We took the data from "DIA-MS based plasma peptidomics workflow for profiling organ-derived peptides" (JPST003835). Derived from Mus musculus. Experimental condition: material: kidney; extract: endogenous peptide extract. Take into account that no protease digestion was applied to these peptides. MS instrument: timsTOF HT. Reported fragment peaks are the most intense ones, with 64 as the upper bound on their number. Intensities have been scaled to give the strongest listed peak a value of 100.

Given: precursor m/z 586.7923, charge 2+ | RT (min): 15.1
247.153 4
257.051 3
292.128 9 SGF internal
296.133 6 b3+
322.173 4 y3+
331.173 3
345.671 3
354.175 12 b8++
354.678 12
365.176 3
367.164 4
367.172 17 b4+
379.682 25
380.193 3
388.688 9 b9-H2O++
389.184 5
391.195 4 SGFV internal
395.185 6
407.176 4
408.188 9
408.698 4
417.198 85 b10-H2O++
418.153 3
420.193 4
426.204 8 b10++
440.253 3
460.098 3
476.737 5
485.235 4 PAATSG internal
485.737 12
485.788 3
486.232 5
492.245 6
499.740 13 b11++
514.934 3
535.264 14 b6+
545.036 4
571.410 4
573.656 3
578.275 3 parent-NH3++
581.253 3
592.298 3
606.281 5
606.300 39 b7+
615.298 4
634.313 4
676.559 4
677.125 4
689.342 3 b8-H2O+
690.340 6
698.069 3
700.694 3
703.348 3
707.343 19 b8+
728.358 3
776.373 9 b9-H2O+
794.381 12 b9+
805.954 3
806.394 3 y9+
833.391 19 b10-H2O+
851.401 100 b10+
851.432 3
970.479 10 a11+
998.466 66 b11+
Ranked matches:
1. SHAAPAATSGFVG, very high, 99%
Mods: none
Molecular formula: C51H77N15O17
Theoretical neutral mass: 1171.5622 Da
Mass error: +6.7 ppm
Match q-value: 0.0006
Order not shown by the fragments: S1-A3, P5-A6, V12-G13